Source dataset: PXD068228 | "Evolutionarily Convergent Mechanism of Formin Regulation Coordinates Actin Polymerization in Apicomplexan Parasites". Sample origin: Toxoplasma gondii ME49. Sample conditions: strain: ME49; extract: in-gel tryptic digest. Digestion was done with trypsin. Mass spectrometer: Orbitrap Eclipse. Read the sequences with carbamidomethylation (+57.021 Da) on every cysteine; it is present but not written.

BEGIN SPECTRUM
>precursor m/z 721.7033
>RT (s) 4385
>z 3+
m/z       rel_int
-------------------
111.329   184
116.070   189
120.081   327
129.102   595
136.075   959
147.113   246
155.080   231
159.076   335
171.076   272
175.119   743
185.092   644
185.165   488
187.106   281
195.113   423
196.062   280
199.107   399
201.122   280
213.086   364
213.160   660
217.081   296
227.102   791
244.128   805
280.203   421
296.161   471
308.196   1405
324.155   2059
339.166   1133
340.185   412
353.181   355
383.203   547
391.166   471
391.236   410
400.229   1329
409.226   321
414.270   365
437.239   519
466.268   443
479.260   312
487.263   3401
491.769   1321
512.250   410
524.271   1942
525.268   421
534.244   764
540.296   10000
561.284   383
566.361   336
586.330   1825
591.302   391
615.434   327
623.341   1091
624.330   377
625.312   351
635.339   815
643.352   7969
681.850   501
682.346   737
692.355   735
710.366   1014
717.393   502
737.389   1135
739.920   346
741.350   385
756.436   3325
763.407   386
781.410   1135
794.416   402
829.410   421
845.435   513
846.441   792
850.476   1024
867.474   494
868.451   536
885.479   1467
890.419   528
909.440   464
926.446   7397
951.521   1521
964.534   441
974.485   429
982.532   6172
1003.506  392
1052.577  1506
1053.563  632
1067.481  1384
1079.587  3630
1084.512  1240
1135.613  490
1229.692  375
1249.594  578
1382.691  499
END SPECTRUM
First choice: ASPPITDVSTDPPELGVSPQR (secure)
PTMs: none; Theoretical neutral mass: 2162.0855 Da; Precursor error: +1.2 ppm; Taxon: Toxoplasma gondii; Precursor neutral mass: 2162.088 Da; Residues whose order the peaks leave open: A1-S2, T6-D7, S9-D11, P19-Q20
Peak assignments:
mz,ion
159.076,b(2)
175.119,y(1)
185.092,internal-SP
187.106,internal-VS
195.113,internal-PP
199.107,internal-PE-28
213.086,internal-DP
217.081,internal-TD
227.102,internal-PE
308.196,internal-PPI
324.155,internal-PPE
340.185,internal-PEL
353.181,b(4)
383.203,y(3)-17
400.229,y(3)
437.239,internal-PPEL
466.268,b(5)
487.263,y(4)
491.769,y(9)^2+
524.271,internal-PPITD
540.296,y(10)^2+
586.330,y(5)
623.341,internal-PPITDV
643.352,y(6)
682.346,b(7)
756.436,y(7)
781.410,b(8)
867.474,y(8)-18
885.479,y(8)
982.532,y(9)
1079.587,y(10)
1084.512,b(11)
1382.691,y(13)
Probable second peptide in the scan: SGVM(ox)TTLTQVFSR [z=2] - b(3) 244.128, b(4) 391.166, y(6) 737.389, y(7) 850.476, y(8) 951.521, y(9) 1052.577